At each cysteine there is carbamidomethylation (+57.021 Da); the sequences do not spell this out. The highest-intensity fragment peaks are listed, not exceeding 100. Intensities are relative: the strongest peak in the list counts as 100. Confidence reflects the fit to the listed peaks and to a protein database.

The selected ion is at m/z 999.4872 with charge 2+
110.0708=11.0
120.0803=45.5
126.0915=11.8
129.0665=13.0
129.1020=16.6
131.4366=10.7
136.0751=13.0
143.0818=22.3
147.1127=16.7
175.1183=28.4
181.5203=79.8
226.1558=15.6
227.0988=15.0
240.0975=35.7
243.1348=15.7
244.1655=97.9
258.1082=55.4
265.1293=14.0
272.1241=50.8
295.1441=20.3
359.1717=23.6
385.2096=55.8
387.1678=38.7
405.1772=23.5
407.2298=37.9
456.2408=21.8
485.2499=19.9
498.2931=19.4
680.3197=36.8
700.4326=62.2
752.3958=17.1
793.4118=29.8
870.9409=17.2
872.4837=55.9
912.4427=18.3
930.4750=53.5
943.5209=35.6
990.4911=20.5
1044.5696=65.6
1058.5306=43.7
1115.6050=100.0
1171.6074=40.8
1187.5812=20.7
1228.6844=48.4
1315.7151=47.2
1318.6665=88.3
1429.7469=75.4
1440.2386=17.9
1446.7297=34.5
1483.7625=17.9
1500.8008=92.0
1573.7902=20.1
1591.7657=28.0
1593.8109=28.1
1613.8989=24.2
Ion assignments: y2 at 244.1655, b10 at 1318.6665, b2 at 258.1082, y8 at 930.4750, Imm-F at 120.0803, y9 at 1058.5306, y10 at 1171.6074, b3-H2O at 387.1678, y3 at 407.2298, y6 at 680.3197, b2-H2O at 240.0975, y12 at 1446.7297, y7 at 793.4118, y13 at 1593.8109, b13 at 1591.7657, b3 at 405.1772, b9-H2O at 1187.5812, p-H2O 2+ at 990.4911, internal FF at 295.1441, y8-H2O at 912.4427, y14 2+ at 870.9409, y1 at 147.1127, y1-H2O at 129.1020, y2-H2O at 226.1558, Imm-Y at 136.0751, Imm-H at 110.0708
Match: EQFFQFLQHLSADYPK
Est. probability: 90%
Next best: nothing close
Mods: none; Elemental formula: C95H132N22O26; Calculated monoisotopic mass: 1996.9683 Da; Order not fixed by the main ion series: E1-Q2, Q5-F6, S11-D13

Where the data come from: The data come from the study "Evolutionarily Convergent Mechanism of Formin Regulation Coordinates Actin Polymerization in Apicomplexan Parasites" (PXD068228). The sample analysed here came from Toxoplasma gondii ME49. Conditions of this sample: strain: ME49; extract: in-gel tryptic digest. The protease used was trypsin. Spectra from Orbitrap Eclipse.